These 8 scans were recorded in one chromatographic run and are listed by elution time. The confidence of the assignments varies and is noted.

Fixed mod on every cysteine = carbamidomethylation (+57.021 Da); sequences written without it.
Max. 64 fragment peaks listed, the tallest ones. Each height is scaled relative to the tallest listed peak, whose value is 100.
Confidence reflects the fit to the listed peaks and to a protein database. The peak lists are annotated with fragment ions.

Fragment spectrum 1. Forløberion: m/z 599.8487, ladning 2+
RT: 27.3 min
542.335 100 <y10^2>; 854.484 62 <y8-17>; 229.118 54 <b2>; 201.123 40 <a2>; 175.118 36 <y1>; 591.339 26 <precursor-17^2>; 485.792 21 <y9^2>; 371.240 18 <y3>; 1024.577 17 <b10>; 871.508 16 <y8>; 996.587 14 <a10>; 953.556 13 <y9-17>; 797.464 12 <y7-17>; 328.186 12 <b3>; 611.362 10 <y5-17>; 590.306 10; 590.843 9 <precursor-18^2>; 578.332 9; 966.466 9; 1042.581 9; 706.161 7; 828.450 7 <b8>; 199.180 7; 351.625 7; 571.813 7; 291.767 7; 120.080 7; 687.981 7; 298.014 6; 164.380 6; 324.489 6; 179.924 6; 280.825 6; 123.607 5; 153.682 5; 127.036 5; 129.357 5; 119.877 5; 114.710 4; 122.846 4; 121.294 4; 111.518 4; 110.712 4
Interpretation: DLVGSVTRPVR (99%)
Modified residues: none | Share of listed intensity explained: 74% | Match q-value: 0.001

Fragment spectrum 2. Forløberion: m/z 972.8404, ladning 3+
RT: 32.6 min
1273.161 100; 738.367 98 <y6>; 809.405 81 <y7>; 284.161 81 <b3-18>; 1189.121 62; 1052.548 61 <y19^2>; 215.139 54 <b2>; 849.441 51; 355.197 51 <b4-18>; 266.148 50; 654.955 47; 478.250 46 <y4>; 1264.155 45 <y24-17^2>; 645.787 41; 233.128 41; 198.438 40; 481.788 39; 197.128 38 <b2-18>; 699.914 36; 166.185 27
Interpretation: LTSAPAGTNVNVYAHKEIAAVAPYTTEK (60%)

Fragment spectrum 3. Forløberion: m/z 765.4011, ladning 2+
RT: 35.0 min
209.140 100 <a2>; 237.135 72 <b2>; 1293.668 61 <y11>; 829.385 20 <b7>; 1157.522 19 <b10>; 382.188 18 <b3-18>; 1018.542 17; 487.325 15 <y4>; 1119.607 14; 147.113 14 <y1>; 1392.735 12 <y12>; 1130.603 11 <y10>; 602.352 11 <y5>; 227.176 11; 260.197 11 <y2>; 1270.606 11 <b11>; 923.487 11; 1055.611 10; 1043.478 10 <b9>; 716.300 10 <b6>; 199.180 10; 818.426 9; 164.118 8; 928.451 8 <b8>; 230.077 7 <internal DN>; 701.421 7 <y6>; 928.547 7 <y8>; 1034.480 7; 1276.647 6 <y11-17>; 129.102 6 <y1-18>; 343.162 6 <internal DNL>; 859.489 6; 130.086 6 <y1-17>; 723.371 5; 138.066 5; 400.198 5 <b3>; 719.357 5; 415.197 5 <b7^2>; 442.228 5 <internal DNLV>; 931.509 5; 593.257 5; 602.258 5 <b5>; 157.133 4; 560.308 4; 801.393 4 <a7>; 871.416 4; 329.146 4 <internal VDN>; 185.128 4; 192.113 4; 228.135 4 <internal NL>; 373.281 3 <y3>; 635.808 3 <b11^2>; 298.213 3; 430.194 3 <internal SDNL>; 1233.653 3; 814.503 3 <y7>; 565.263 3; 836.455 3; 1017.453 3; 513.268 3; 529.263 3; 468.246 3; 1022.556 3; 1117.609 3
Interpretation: HVYSDNLVDNLIK (99%)
Modified residues: none | Share of listed intensity explained: 73% | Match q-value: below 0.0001
Looks chimeric with: LLANPVSINTTM[+15.9949]IK (2+, m/z 765.93): 227.176 [b2]; 298.213 [b3]; 723.371 [y6]; 836.455 [y7]; 923.487 [y8]; 1022.556 [y9]; 1119.607 [y10]; 1233.653 [y11]

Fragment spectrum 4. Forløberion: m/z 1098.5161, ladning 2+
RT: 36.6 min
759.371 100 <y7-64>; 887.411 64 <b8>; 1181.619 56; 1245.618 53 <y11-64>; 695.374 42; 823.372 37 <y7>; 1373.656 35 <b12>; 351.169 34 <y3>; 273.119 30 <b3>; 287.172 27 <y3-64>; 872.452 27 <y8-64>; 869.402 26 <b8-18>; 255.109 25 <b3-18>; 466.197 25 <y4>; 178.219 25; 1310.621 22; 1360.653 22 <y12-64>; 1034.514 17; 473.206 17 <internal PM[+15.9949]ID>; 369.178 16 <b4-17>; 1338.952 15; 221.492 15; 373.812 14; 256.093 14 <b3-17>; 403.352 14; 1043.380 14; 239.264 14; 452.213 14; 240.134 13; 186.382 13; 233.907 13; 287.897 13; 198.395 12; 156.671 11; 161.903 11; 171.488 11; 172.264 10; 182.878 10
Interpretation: NGTLEEKDPFELPM[+15.9949]IDM[+15.9949]GK (90%)
Modified residues: oxidation on M14 and oxidation on M17 | Share of listed intensity explained: 59% | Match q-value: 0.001

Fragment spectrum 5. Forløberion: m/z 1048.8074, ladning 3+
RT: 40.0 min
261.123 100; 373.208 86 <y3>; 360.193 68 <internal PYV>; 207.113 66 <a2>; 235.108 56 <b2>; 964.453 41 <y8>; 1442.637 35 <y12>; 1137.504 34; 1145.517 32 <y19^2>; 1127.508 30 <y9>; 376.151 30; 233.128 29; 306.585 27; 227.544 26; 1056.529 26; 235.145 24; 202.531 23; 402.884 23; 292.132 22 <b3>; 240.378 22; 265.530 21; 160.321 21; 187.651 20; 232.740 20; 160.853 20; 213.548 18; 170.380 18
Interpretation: AYGETYGLPYVLTNCSNNYGSYHFPEK (90%)
Modified residues: only the fixed ones | Share of listed intensity explained: 47% | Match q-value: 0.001

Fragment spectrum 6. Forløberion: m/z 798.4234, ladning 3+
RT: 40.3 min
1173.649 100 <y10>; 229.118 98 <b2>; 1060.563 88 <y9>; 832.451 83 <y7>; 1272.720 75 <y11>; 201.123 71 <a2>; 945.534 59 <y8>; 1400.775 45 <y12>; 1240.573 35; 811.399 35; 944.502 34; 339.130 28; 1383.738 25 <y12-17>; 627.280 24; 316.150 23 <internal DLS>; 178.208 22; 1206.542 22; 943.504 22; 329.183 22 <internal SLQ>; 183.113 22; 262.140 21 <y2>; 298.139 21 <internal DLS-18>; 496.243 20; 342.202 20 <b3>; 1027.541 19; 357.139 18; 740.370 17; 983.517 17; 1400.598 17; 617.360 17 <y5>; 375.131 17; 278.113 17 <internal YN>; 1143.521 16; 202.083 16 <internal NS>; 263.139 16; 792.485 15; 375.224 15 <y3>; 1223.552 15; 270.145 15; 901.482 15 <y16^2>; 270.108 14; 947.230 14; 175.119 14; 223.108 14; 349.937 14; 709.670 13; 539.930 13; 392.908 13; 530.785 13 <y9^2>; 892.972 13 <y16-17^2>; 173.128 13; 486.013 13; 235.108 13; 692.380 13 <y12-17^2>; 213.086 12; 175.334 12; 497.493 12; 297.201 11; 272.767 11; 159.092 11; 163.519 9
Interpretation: IDLSYNSSLQVLDISQNKLDK (99%)
Modified residues: none | Share of listed intensity explained: 56% | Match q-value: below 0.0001

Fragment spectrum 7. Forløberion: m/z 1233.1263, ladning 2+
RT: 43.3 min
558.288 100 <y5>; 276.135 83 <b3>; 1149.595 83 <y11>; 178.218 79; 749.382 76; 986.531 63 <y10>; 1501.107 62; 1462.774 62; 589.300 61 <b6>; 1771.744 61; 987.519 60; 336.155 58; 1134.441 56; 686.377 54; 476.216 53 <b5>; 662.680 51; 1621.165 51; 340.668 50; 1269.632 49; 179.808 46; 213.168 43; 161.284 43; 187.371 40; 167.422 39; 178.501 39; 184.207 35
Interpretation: AFGAEIADEVSILYGGSVKPENAK (90%)
Modified residues: none | Share of listed intensity explained: 30% | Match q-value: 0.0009

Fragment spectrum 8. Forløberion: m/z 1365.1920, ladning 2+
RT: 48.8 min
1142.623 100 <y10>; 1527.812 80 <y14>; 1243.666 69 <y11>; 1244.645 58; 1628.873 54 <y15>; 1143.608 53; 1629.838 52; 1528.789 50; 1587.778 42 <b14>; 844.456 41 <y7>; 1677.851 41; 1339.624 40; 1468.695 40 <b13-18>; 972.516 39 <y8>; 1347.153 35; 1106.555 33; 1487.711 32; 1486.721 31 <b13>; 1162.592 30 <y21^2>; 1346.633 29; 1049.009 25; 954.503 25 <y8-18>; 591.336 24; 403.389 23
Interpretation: ELYIFNSSFTGNLTGLQNLNNLEK (90%)
Modified residues: none | Share of listed intensity explained: 53% | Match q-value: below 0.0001

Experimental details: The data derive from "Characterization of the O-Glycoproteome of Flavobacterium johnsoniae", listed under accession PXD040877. Organism(s): Flavobacterium johnsoniae UW101. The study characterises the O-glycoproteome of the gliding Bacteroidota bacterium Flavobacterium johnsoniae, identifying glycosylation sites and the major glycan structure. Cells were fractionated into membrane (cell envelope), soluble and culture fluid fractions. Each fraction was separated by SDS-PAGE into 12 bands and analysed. Experimental condition: strain: UW101; extract: SDS-PAGE gel bands, trypsin digest. Proteins were subjected to digestion with trypsin. Acquisition instrument: Orbitrap Fusion Lumos.